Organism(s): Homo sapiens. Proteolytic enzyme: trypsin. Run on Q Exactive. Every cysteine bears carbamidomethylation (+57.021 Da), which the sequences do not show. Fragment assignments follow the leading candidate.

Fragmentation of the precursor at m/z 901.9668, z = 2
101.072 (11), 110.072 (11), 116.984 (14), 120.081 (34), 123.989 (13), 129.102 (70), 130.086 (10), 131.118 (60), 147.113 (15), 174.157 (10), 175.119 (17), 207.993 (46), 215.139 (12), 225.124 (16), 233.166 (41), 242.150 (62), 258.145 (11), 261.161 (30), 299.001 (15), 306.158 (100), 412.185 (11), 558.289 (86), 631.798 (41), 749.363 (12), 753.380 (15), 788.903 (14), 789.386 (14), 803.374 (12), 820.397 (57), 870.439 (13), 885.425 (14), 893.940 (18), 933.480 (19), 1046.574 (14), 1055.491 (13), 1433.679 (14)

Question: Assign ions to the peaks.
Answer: y2 = 306.158, y7 = 820.397, y8 = 933.480, y1 = 175.119, y12 = 1433.679, y9 = 1046.574, b7 = 870.439, y7-NH3 = 803.374, y6 = 749.363, Q immonium = 101.072

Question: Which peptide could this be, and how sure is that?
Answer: KLQEEELLATQVDMR - 99%

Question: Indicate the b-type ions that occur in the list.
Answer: b7.

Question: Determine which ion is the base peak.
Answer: The signal at m/z 306.158 corresponds to y2, namely the last 2 residues (MR), charge 1+.

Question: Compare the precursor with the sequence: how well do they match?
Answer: The theoretical value, m/z 901.9695, yields a relative error of -3.0 ppm.

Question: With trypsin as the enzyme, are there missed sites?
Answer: The peptide has 1, after K1.